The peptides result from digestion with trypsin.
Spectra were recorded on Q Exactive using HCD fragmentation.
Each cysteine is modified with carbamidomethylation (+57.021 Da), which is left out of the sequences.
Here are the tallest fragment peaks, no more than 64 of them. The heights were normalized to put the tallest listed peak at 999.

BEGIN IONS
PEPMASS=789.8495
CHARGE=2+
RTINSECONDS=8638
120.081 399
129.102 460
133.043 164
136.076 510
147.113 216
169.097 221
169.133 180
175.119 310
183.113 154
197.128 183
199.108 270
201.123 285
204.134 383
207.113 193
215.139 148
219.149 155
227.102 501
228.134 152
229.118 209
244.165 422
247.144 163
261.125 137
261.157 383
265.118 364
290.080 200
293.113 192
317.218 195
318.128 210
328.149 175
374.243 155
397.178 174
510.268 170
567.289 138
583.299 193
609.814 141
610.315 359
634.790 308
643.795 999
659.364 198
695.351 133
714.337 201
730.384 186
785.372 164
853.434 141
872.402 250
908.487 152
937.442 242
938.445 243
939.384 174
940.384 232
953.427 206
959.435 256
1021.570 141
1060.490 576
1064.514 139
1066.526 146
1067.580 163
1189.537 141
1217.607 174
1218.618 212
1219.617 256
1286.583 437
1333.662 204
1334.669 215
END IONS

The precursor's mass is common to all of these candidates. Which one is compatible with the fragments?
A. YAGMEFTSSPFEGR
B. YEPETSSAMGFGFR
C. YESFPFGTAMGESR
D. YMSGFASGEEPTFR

B

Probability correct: 99%
Peaks accounted for: 120.08 Imm-F; 136.08 Imm-Y; 175.12 y1; 265.12 a2; 293.11 b2; 318.13 internal-ETS; 328.15 internal-PET; 583.30 y5; 634.79 y12-H2O²⁺; 643.80 y12²⁺; 714.34 y6; 785.37 y7; 872.40 y8; 959.44 y9; 1060.49 y10; 1189.54 y11; 1286.58 y12